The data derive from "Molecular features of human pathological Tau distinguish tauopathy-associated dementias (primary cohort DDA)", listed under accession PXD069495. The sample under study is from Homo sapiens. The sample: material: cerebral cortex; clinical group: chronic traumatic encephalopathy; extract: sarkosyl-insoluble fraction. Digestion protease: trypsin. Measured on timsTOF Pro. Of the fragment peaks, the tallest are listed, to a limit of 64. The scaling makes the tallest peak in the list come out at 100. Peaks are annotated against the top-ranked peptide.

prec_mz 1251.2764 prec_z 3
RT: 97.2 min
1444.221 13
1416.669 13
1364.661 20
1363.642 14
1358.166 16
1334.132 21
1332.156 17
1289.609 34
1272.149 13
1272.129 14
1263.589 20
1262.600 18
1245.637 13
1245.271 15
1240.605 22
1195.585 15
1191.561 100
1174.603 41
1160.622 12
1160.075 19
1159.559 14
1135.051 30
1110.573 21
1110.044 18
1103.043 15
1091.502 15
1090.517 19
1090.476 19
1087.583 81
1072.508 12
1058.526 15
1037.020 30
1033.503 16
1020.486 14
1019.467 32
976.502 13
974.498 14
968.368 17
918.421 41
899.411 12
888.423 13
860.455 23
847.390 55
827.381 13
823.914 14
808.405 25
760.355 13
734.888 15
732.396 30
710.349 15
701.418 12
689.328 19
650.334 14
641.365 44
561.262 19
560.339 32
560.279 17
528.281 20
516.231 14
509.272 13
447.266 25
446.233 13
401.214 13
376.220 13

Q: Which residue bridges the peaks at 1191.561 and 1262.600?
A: Delta = 71.039; match: alanine (A) (residue mass 71.037).

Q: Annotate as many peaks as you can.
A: y5+ at 560.279 | y6+ at 689.328 | y7+ at 760.355 | y8+ at 847.390 | y9+ at 918.421 | y10+ at 1019.467 | y11+ at 1090.517 | y12+ at 1191.561 | y13+ at 1262.600 | y14+ at 1363.642 | y26++ at 1289.609 | b3+ at 376.220 | b4+ at 447.266 | b5+ at 560.339 | b7+ at 732.396 | b8+ at 860.455 | b9+ at 974.498 | b10+ at 1087.583 | b11+ at 1174.603 | y11-H2O+ at 1072.508 | y15-H2O+ at 1416.669 | prec-H2O+++ at 1245.271

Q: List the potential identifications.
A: VYLALGDQNLSPDVTLEGDAFVATATATASAEQEGAR, 99%